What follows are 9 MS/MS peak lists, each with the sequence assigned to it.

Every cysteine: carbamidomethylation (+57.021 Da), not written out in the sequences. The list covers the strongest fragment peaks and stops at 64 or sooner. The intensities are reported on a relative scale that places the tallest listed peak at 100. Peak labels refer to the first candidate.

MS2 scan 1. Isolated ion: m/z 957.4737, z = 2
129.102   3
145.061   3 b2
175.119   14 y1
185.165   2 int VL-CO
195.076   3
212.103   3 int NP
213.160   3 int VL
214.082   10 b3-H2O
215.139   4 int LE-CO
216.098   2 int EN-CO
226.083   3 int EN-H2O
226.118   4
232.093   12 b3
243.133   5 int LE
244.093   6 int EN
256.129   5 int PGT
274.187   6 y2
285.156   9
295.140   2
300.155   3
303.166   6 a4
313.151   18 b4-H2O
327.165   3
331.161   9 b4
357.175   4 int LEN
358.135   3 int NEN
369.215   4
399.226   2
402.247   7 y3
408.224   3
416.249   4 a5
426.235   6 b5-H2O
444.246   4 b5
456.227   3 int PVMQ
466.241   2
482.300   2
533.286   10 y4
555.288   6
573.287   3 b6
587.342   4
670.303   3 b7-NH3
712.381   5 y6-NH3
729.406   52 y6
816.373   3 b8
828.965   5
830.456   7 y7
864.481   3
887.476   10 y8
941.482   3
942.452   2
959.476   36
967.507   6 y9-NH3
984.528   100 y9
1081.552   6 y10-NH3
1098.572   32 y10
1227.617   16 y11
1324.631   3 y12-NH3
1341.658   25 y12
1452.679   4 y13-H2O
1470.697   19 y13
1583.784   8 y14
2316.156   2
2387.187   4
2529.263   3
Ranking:
* SGSVLENENPGTPVMQVR | firm, 99%

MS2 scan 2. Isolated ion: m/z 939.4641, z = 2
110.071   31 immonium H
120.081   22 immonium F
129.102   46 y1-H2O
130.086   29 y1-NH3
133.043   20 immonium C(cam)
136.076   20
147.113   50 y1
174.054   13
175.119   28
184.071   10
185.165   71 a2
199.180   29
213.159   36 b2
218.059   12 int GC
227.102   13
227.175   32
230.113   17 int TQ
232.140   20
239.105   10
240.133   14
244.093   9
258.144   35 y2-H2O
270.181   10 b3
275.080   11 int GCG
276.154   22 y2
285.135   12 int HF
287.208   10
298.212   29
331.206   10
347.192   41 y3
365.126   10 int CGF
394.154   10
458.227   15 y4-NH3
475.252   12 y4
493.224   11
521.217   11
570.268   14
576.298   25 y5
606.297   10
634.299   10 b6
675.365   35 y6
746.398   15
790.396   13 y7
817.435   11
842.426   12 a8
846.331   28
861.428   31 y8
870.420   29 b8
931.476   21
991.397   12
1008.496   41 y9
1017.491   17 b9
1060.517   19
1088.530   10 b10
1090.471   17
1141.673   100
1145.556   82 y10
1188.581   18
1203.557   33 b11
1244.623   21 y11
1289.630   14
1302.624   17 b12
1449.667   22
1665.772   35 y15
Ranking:
* LVGCGFVHFADVTQAEK | firm, 99%

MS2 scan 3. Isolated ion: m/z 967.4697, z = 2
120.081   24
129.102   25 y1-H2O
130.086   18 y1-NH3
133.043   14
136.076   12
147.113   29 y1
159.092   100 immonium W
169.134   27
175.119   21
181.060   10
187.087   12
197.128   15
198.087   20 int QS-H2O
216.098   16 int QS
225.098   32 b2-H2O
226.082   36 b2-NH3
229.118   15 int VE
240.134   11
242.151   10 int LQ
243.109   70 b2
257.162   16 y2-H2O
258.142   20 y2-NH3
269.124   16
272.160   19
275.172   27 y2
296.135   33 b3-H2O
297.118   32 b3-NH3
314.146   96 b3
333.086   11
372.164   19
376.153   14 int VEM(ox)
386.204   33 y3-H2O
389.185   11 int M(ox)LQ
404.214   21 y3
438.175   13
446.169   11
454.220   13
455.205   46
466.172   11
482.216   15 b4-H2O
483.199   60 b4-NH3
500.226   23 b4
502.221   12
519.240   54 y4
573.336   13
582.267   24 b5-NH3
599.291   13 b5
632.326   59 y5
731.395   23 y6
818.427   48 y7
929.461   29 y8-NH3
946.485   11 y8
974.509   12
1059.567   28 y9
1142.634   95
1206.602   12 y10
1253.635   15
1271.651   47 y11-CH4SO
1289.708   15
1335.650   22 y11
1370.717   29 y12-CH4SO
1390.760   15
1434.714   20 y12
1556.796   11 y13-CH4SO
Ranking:
* QNAWVEM(ox)LQSVLDEQK | firm, 99%

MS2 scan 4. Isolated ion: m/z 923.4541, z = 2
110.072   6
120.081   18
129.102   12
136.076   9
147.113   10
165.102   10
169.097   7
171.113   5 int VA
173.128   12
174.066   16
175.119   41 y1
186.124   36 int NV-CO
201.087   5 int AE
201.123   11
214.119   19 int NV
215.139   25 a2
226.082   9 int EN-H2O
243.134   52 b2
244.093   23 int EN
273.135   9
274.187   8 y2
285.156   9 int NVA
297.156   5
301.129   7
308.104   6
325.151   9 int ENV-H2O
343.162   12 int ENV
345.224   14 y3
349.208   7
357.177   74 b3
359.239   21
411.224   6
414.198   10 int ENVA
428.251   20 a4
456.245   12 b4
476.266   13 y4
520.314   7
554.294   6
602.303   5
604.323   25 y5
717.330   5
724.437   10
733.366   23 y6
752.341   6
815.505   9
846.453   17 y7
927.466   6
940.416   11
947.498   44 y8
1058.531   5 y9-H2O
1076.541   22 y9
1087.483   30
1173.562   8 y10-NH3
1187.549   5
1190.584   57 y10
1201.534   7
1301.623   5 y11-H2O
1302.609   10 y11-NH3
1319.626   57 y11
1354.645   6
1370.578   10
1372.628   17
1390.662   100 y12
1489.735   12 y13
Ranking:
* IENVAENETLEQMAVR | firm, 99%

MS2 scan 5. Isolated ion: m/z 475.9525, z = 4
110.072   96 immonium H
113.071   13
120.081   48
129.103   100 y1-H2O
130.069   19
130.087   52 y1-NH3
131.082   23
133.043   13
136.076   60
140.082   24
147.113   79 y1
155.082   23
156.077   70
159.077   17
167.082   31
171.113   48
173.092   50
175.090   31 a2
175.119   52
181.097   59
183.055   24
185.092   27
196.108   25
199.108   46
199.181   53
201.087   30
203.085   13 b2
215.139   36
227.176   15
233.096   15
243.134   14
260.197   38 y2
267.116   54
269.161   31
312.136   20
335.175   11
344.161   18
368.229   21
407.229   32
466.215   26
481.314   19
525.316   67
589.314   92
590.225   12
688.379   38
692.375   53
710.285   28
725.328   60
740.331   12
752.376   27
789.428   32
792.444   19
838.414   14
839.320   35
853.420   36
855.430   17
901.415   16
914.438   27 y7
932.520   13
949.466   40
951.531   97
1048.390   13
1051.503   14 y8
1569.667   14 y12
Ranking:
* MAEMEEEHHEQEMLK | good, 90%

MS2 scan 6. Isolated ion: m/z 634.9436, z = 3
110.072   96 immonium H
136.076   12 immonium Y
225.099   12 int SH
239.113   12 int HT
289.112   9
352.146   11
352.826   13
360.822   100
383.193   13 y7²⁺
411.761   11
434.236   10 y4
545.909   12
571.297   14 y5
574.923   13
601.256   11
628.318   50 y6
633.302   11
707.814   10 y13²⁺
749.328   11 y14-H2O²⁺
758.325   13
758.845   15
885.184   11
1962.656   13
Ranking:
* YSHTDLSSSCHGHSATR | good, 90%

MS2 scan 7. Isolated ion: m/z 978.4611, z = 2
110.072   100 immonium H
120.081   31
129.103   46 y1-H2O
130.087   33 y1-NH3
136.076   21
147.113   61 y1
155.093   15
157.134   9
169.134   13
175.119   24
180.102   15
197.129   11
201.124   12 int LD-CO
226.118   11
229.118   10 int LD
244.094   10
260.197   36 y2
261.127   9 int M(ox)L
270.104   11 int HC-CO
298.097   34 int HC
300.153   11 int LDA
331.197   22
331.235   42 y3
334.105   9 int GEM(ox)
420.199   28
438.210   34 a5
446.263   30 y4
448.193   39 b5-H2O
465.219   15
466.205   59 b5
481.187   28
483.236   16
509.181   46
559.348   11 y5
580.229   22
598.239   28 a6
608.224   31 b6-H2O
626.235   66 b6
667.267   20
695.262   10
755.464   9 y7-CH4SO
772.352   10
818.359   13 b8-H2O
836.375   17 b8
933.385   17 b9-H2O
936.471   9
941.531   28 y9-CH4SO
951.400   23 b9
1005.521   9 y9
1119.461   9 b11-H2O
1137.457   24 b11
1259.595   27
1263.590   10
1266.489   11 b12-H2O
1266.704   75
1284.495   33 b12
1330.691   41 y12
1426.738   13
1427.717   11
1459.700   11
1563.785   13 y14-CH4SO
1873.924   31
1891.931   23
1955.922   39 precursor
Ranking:
* EAGAHCPLDGEM(ox)LLDALK | firm, 99%

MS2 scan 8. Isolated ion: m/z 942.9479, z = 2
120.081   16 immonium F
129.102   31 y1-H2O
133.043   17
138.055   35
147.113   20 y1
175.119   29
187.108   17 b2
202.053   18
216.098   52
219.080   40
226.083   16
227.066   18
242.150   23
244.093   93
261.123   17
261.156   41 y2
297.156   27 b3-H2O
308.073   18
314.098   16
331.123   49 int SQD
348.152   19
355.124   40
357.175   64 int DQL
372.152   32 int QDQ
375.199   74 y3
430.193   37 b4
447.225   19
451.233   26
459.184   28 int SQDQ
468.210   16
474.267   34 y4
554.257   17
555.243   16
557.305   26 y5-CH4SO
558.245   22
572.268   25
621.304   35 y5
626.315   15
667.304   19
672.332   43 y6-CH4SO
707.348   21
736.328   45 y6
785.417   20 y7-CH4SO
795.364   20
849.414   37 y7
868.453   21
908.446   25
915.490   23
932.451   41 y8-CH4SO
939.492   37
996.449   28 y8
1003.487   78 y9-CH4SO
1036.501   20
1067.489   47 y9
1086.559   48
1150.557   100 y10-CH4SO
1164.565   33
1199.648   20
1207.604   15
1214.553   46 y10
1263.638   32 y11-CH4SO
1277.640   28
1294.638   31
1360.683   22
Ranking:
* VSQDQLFAM(ox)IDM(ox)VNNK | firm, 99%

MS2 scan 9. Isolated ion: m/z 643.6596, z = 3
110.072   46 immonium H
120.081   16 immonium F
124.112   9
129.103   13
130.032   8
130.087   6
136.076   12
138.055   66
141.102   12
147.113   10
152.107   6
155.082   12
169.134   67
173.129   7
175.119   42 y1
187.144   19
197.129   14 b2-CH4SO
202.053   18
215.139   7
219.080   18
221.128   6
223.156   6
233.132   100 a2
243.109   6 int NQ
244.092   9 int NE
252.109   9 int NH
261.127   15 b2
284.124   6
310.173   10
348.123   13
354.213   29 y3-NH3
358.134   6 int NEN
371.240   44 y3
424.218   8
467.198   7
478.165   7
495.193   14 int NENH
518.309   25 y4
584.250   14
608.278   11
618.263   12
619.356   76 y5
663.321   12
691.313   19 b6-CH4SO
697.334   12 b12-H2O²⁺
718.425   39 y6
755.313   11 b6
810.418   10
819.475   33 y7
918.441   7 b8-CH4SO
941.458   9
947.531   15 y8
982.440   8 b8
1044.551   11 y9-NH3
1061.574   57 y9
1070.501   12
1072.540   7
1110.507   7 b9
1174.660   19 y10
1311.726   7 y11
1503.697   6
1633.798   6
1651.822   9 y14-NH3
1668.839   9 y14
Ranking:
* M(ox)INENHINQTVTFPVR | firm, 99%

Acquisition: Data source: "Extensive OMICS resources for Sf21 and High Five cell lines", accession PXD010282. Organisms in this study: Spodoptera frugiperda and Trichoplusia ni. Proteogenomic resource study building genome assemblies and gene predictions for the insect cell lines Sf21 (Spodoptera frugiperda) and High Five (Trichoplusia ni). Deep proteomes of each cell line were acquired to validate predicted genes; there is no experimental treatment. Proteins were subjected to digestion with trypsin. Fragment m/z values are singly charged equivalents where a charge could be assigned, and as recorded otherwise.